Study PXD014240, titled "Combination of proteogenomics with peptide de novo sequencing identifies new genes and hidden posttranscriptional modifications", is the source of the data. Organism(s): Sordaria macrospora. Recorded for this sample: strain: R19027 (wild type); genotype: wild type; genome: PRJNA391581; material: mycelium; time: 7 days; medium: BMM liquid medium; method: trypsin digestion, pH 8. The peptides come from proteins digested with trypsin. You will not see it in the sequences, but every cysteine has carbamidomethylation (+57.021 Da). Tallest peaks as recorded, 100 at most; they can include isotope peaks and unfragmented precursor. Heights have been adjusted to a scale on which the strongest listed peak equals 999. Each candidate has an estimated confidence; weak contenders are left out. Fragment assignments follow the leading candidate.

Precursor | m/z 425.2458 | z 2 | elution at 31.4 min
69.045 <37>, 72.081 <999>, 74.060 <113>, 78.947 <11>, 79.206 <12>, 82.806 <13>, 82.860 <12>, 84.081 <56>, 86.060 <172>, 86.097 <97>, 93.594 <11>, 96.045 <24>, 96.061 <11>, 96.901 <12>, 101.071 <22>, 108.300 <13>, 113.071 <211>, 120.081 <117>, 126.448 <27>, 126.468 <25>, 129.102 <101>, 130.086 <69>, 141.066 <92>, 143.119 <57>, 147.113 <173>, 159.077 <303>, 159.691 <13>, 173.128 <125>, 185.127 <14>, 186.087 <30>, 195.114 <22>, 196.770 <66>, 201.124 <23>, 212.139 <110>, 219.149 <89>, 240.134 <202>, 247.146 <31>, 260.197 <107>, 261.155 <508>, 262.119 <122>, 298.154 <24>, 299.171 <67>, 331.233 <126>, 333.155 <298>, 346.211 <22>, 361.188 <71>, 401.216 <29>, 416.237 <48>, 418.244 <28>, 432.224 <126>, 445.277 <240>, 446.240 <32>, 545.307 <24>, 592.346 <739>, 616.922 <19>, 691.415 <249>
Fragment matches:
ion	m/z
y1+ +K	147.11
y2+ +L	260.20
y3+ +A	331.23
y4+ +N	445.28
y5+ +F	592.35
y6+ +V	691.42
y6++	346.21
b2+ +GT	159.08
y1-H2O+	129.10
y1-NH3+	130.09
b2-H2O+	141.07
b3-H2O+	240.13
prec-H2O++	416.24
internal TV-CO	173.13
internal AL	185.13
internal NA	186.09
internal TV	201.12
internal VF-CO	219.15
internal VF	247.15
internal FN	262.12
internal NAL	299.17
internal FNA	333.16
internal VFN	361.19
internal VFNA	432.22
internal FNAL	446.24
V immonium	72.08
T immonium	74.06
K-NH3 immonium	84.08
L/I immonium	86.10
F immonium	120.08
Top candidate: GTVFNALK
Conf.: 99%
Elemental formula: C39H64N10O11; Calculated mass: 848.4756 Da; Intensity explained: 76%; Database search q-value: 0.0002; Observed mass: 848.477 Da; Stretches of unproven order: G1-T2